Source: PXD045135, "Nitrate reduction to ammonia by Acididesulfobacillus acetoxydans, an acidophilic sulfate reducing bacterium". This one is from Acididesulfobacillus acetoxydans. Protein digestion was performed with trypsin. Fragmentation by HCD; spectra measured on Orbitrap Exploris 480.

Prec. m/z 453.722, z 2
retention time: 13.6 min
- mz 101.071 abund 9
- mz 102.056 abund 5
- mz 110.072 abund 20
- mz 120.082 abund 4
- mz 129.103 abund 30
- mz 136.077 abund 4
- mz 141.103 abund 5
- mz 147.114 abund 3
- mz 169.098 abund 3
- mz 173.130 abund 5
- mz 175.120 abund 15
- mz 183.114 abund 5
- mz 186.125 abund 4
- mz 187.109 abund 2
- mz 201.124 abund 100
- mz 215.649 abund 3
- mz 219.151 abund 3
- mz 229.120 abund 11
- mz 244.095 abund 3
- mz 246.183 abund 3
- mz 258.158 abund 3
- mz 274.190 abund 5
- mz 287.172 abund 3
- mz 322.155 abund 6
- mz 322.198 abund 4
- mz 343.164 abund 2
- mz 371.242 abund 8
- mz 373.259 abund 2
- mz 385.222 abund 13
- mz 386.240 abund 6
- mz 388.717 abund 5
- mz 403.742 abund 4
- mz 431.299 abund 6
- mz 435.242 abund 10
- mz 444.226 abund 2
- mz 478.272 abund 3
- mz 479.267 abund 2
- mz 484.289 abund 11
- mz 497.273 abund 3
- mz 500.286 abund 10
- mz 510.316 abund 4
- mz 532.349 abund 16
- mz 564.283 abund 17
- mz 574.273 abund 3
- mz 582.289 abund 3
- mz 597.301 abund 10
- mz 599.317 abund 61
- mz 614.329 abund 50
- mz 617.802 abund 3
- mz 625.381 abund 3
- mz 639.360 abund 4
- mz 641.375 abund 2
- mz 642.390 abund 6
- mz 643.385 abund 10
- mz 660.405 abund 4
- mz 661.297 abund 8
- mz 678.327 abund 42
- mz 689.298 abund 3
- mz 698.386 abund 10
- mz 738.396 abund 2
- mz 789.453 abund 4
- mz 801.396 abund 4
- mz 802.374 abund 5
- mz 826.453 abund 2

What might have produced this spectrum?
{"DLNELM[Oxidation]R": "very high"}

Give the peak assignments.
102.056 is imm. E; 175.120 is y1; 201.124 is a2; 229.120 is b2; 258.158 is y2-64; 322.155 is y2; 343.164 is b3; 371.242 is y3-64; 435.242 is y3; 500.286 is y4-64; 564.283 is y4; 614.329 is y5-64; 661.297 is y5-17; 678.327 is y5
Looks chimeric with: RIDVDVQTGKVK (3+), giving 147.114 is y1; 246.183 is y2; 385.222 is b3; 431.299 is y4; 484.289 is b4; 532.349 is y5; 599.317 is b5; 660.405 is y6; 698.386 is b6